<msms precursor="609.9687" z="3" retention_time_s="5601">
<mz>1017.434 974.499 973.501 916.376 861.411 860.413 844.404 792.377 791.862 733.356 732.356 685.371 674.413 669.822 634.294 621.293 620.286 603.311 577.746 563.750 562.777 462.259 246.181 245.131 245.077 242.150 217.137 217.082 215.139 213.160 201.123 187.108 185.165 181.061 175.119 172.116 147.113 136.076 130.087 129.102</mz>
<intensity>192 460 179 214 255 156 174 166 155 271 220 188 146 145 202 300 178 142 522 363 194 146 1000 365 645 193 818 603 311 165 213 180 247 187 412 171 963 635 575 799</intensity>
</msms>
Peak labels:
129.102,y1-H2O
130.087,y1-NH3
147.113,y1
185.165,int(LV-CO)
201.123,int(VT)
213.160,int(LV)
217.082,a2
245.077,b2
246.181,y2
462.259,y4
577.746,b9^2
634.294,b10^2
674.413,y6
685.371,y11^2
791.862,b13^2
916.376,b7
1017.434,b8
Interpretation: DEVDWRDTHLVTDVK 99%
Molecular formula: C79H122N22O28
Precursor error: +2.4 ppm
Backbone bonds with an ion: 9 of 14
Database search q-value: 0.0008
Source protein: Cathepsin L-like (cpl-1, O45734)
Protein positions: 122-136
Stretches of unproven order: D1-E2, V3-D4, W5-D7, T12-D13

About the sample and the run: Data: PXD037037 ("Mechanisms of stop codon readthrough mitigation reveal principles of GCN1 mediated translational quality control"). The study covers Caenorhabditis elegans and Homo sapiens. Proteins were subjected to digestion with trypsin. Precursors were fragmented using HCD; instrument: Q Exactive HF.